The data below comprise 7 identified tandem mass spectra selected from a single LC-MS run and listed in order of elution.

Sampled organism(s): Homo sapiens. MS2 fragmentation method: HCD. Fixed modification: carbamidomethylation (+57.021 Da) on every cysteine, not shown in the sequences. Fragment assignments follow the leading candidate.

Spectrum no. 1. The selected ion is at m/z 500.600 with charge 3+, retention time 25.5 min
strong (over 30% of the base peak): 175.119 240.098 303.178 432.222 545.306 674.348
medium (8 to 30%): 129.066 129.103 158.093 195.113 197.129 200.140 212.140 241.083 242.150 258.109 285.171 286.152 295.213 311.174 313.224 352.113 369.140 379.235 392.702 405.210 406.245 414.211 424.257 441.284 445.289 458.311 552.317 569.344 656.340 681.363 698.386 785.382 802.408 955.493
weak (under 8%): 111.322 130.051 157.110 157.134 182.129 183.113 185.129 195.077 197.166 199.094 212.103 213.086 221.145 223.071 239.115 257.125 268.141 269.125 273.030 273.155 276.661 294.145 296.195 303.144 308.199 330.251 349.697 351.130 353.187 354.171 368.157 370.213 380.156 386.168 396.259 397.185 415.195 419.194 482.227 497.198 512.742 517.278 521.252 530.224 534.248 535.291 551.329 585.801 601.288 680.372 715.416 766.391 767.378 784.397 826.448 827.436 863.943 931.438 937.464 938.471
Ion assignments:
175.119 y1 +R
303.178 y2 +Q
432.222 y3 +E
545.306 y4 +I
273.155 y4^2+
674.348 y5 +E
802.408 y6 +Q
200.140 b2 +KA
313.224 b3 +L
441.284 b4 +Q
221.145 b4^2+
569.344 b5 +Q
285.171 b5^2+
698.386 b6 +E
349.697 b6^2+
826.448 b7 +Q
955.493 b8 +E
157.110 y1-H2O
158.093 y1-NH3
286.152 y2-NH3
414.211 y3-H2O
415.195 y3-NH3
656.340 y5-H2O
784.397 y6-H2O
785.382 y6-NH3
392.702 y6-H2O^2+
521.252 y8-H2O^2+
182.129 b2-H2O
183.113 b2-NH3
295.213 b3-H2O
296.195 b3-NH3
424.257 b4-NH3
212.140 b4-H2O^2+
551.329 b5-H2O
552.317 b5-NH3
276.661 b5-NH3^2+
680.372 b6-H2O
681.363 b6-NH3
405.210 b7-NH3^2+
157.134 int. AL-CO
185.129 int. AL
240.098 int. QE-H2O
242.150 int. LQ
257.125 int. QQ
258.109 int. QE
368.157 int. QQE-H2O
370.213 int. LQQ
386.168 int. QQE
Top hit: KALQQEQEIEQR (99%)
Bond coverage: 10 of 11

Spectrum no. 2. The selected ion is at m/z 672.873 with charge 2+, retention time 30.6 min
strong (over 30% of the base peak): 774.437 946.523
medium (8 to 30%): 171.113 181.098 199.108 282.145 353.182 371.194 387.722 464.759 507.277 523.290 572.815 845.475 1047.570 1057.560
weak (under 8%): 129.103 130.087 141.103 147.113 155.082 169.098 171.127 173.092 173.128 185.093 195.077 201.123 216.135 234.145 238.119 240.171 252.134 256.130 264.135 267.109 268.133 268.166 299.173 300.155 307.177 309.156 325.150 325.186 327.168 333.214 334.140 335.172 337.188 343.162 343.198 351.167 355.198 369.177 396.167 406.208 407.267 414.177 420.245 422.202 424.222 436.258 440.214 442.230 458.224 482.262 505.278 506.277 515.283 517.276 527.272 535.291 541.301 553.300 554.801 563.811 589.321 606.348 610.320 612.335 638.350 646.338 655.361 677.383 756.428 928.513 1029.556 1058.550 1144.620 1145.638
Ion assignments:
147.113 y1 +K
234.145 y2 +S
333.214 y3 +V
420.245 y4 +S
507.277 y5 +S
606.348 y6 +V
677.383 y7 +A
774.437 y8 +P
387.722 y8^2+
845.475 y9 +A
946.523 y10 +T
1047.570 y11 +T
1144.620 y12 +P
572.815 y12^2+
201.123 b2 +LS
129.103 y1-H2O
130.087 y1-NH3
216.135 y2-H2O
589.321 y6-NH3
756.428 y8-H2O
928.513 y10-H2O
464.759 y10-H2O^2+
1029.556 y11-H2O
515.283 y11-H2O^2+
563.811 y12-H2O^2+
482.262 b5-H2O
553.300 b6-H2O
173.128 a2
141.103 int. AP-CO
155.082 int. TA-H2O
169.098 int. AP
171.113 int. AV
173.092 int. TA
181.098 int. PT-H2O
185.093 int. SP
199.108 int. PT
268.166 int. PAV
282.145 int. PTT-H2O
300.155 int. PTT
355.198 int. PAVS
371.194 int. PTTA
442.230 int. PAVSS
541.301 int. PAVSSV
Top hit: LSPTTAPAVSSVSK (99%)
Bond coverage: 12 of 13

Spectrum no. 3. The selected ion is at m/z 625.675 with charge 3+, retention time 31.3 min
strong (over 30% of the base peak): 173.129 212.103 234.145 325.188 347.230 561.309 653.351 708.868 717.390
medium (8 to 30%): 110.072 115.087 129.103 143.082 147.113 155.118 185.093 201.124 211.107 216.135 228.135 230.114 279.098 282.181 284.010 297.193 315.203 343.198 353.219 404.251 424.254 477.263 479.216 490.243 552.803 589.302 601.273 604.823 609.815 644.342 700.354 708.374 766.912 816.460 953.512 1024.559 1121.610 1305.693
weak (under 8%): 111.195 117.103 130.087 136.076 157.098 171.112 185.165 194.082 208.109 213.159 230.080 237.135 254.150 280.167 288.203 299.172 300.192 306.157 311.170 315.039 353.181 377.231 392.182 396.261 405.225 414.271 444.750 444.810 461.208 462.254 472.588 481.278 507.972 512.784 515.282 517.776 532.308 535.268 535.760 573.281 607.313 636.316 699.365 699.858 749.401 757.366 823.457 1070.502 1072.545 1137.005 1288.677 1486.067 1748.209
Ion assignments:
147.113 y1 +K
234.145 y2 +S
347.230 y3 +L
404.251 y4 +G
532.308 y5 +Q
717.390 y7 +GQ
816.460 y8 +V
953.512 y9 +H
477.263 y9^2+
1024.559 y10 +A
512.784 y10^2+
1121.610 y11 +P
561.309 y11^2+
604.823 y12^2+ +S
1305.693 y13 +P
653.351 y13^2+
766.912 y15^2+ +VQ
823.457 y16^2+ +I
143.082 b2 +AA
230.114 b3 +S
343.198 b4 +I
129.103 y1-H2O
130.087 y1-NH3
216.135 y2-H2O
515.282 y5-NH3
1288.677 y13-NH3
644.342 y13-H2O^2+
708.374 y14-H2O^2+
708.868 y14-NH3^2+
212.103 b3-H2O
325.188 b4-H2O
424.254 b5-H2O
115.087 a2
315.203 a4
157.098 int. VG
171.112 int. GL
173.129 int. SI-CO
185.093 int. PS
185.165 int. IV-CO
201.124 int. SI
213.159 int. IV
228.135 int. VQ
237.135 int. HV
282.181 int. SIV-H2O
299.172 int. QGL
300.192 int. SIV
306.157 int. PAH
353.181 int. PSPA
405.225 int. PAHV
490.243 int. PSPAH
110.072 H immonium
Top hit: AASIVQPSPAHVGQQGLSK (99%)
Bond coverage: 15 of 18

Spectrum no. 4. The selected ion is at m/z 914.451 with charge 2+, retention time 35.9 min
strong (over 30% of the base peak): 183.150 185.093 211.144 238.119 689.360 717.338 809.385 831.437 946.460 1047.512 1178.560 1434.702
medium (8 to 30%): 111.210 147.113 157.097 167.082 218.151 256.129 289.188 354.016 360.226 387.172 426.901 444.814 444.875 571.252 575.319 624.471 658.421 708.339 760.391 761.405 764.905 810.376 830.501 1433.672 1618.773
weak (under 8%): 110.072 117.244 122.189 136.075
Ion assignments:
147.113 y1 +K
218.151 y2 +A
289.188 y3 +A
360.226 y4 +A
575.319 y6 +SQ
689.360 y7 +N
760.391 y8 +A
831.437 y9 +A
946.460 y10 +D
1047.512 y11 +T
1178.560 y12 +M
1433.672 y15 +PSA
717.338 y15^2+
809.385 y17^2+ +PS
211.144 b2 +PL
708.339 y15-H2O^2+
183.150 a2
157.097 int. PS-CO
167.082 int. PS-H2O
185.093 int. PS
238.119 int. PSA-H2O
256.129 int. PSA
387.172 int. PSAM
571.252 int. PSPSAM
Top hit: PLPSPSAMTDAANSQAAAK (99%)
Bond coverage: 13 of 18

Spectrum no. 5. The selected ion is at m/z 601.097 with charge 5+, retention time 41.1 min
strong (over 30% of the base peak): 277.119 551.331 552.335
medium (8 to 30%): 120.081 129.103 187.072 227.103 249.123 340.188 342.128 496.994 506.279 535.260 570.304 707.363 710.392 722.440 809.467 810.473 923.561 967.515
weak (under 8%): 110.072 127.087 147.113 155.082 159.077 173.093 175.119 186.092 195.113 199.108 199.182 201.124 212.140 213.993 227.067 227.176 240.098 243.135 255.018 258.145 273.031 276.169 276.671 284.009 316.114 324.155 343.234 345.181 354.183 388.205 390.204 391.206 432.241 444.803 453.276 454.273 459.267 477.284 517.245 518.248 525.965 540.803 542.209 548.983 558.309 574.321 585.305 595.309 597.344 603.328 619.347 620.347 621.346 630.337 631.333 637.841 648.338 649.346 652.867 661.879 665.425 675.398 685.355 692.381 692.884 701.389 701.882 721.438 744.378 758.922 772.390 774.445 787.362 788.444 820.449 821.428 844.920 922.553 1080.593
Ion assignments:
147.113 y1 +K
570.304 y6
707.363 y7 +H
354.183 y7^2+
820.449 y8 +I
967.515 y9 +F
1080.593 y10 +L
540.803 y10^2+
597.344 y11^2+ +L
710.392 y13^2+ +PE
758.922 y14^2+ +P
506.279 y14^3+
685.355 b6
772.390 b7 +S
129.103 y1-H2O
201.124 y2-NH3
345.181 y7-H2O^2+
652.867 y12-H2O^2+
701.389 y13-H2O^2+
701.882 y13-NH3^2+
316.114 int. GEE
324.155 int. PPE
340.188 int. PEL
342.128 int. PED
453.276 int. PELL
542.209 int. PEDAE
110.072 H immonium
120.081 F immonium
Top hit: KIGEEQSPEDAEDGPPELLFIHGGHTAK (90%)
Bond coverage: 11 of 27

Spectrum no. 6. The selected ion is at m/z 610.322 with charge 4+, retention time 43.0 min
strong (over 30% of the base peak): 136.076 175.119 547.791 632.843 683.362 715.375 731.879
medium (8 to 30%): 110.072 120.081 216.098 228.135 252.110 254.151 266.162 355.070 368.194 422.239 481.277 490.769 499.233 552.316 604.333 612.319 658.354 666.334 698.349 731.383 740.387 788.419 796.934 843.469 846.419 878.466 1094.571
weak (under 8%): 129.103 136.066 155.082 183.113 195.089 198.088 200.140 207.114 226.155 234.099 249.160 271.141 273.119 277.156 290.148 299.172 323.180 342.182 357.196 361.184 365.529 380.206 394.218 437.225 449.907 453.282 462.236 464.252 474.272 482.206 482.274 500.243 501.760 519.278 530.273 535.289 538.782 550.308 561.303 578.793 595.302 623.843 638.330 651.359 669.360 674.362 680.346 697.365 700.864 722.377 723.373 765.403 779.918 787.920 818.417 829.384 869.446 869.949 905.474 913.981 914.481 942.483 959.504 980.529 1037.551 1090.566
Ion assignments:
175.119 y1 +R
290.148 y2 +D
361.184 y3 +A
474.272 y4 +L
561.303 y5 +S
658.354 y6 +P
715.375 y7 +G
843.469 y8 +K
422.239 y8^2+
980.529 y9 +H
490.769 y9^2+
1037.551 y10 +G
519.278 y10^2+
1094.571 y11 +G
547.791 y11^2+
365.529 y11^3+
604.333 y12^2+ +I
632.843 y13^2+ +G
740.387 y15^2+ +NT
796.934 y16^2+ +L
878.466 y17^2+ +Y
913.981 y18^2+ +A
499.233 b5
612.319 b6 +I
683.362 b7 +A
846.419 b8 +Y
959.504 b9 +L
273.119 y2-NH3
697.365 y7-H2O
698.349 y7-NH3
538.782 y11-H2O^2+
623.843 y13-H2O^2+
674.362 y14-H2O^2+
731.383 y15-H2O^2+
731.879 y15-NH3^2+
787.920 y16-H2O^2+
788.419 y16-NH3^2+
869.949 y17-NH3^2+
905.474 y18-NH3^2+
482.206 b5-NH3
666.334 b7-NH3
942.483 b9-NH3
155.082 int. PG
195.089 int. GH
198.088 int. NT-H2O
200.140 int. NI-CO
216.098 int. NT
228.135 int. NI
249.160 int. YL-CO
252.110 int. GGH
254.151 int. PGV
266.162 int. HK
271.141 int. GVN
277.156 int. YL
299.172 int. NIA
368.194 int. PGVN
380.206 int. GGHK
462.236 int. NIAY
481.277 int. PGVNI
552.316 int. PGVNIA
110.072 H immonium
136.076 Y immonium
914.481 y18^2+ 13C
Top hit: MPGVNIAYLNTGIGGHKGPSLADR (99%)
Bond coverage: 18 of 23

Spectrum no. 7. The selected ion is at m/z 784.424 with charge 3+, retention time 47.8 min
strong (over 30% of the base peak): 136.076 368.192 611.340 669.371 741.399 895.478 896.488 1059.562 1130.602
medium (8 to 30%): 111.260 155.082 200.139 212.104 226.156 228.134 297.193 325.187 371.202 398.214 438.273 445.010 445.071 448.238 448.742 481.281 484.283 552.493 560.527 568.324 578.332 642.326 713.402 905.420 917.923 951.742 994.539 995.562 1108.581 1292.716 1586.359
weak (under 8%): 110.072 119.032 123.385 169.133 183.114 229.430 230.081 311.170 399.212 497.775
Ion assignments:
398.214 y4
568.324 y6 +GI
669.371 y7 +T
896.488 y9 +LN
1059.562 y10 +Y
1130.602 y11 +A
311.170 b4
741.399 b8
895.478 b10 +PG
994.539 b11 +V
1108.581 b12 +N
1292.716 b14 +IA
169.133 a2
226.156 a3
713.402 a8
155.082 int. PG
200.139 int. NI-CO
212.104 int. PGG
228.134 int. NI
325.187 int. PGGL
368.192 int. PGVN
438.273 int. PGGLL
481.281 int. PGVNI
110.072 H immonium
136.076 Y immonium
Top hit: VPGGLLGM(+15.99)PGVNIAYLNTGIGGHK (85%)
Bond coverage: 11 of 23